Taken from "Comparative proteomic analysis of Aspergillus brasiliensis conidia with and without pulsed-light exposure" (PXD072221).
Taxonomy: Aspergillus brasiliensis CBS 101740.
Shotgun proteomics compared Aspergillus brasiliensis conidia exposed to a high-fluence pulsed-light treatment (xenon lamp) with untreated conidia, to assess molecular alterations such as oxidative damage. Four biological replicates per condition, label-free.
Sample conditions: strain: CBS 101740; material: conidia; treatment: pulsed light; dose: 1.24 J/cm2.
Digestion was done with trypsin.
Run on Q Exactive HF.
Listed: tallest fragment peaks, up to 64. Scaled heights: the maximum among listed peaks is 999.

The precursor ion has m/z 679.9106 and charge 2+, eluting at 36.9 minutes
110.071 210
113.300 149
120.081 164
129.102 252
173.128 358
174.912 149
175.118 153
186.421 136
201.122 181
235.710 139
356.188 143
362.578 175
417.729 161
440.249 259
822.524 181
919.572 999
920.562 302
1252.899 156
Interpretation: KPVDPPPIVQIR
Est. probability: 90%
Chemical formula: C63H107N17O16; Precursor mass error: -1.1 ppm; Measured neutral mass: 1357.807 Da; Residues whose order the peaks leave open: K1-D4, P6-I11
Ion assignments: y1 175.118, b4 440.249, y7 822.524, y8 919.572